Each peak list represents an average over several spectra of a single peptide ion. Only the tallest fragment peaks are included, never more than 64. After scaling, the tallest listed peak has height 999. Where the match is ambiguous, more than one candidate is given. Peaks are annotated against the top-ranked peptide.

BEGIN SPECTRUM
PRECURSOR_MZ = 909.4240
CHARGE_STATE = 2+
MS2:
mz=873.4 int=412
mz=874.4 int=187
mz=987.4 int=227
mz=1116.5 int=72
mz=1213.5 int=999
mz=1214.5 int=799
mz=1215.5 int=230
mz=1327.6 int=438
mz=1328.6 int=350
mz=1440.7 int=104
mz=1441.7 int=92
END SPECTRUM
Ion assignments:
873.4 y7
987.4 y8
1116.5 y9
1213.5 y10
1327.6 y11
1440.7 y12
874.4 y7 isotope
1214.5 y10 isotope
1328.6 y11 isotope
1441.7 y12 isotope
Sequence: TM[+15.9949]EINPENPIMDELR
P(correct): 0.90
Mods: oxidation on M2 | Calculated monoisotopic mass: 1816.8335 Da | Bond coverage: 6 of 14 | Order taken from the database: T1-E3, P9-R15

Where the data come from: The sample material stems from Zea mays. Peptide fragmentation: HCD. Expect fragment mass errors of up to 0.5 m/z.